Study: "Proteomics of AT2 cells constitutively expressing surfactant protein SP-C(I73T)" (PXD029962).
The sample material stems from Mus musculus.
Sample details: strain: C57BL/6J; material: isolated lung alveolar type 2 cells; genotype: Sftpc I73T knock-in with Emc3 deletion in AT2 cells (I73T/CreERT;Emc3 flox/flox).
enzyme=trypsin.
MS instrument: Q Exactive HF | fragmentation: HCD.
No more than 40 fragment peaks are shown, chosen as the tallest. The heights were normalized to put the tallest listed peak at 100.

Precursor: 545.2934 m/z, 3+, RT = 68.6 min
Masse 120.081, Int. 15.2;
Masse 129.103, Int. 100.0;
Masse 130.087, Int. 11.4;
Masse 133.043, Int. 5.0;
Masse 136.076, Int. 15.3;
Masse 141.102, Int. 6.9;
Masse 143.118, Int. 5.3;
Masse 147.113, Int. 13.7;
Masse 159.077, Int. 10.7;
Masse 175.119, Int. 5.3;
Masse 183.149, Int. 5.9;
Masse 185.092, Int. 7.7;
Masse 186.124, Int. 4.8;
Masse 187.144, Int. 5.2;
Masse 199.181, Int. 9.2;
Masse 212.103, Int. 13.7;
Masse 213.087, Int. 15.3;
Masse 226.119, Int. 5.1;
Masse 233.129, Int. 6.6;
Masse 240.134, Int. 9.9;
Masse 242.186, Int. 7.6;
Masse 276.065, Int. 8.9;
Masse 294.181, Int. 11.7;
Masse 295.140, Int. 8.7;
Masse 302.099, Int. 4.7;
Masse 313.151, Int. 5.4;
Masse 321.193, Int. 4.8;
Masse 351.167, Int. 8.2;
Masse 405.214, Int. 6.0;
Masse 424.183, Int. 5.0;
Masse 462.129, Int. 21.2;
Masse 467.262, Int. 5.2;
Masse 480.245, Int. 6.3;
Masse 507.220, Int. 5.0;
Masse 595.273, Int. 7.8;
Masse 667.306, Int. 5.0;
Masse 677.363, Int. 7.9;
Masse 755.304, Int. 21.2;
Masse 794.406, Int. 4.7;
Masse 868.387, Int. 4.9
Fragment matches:
m/z 120.08: Imm-F
m/z 129.10: y1-H2O
m/z 130.09: y1-NH3
m/z 136.08: Imm-Y
m/z 147.11: y1
m/z 240.13: b2
m/z 321.19: b3-H2O
m/z 467.26: b4
m/z 794.41: y6
Best candidate: [-17.0265]-QKVQPYLDEFQKK, probability 0.90
Modifications: cyclisation to pyroglutamate on the N-terminus; Calculated mass: 1632.8512 Da; Error: +4.4 ppm; Neutral mass: 1632.858 Da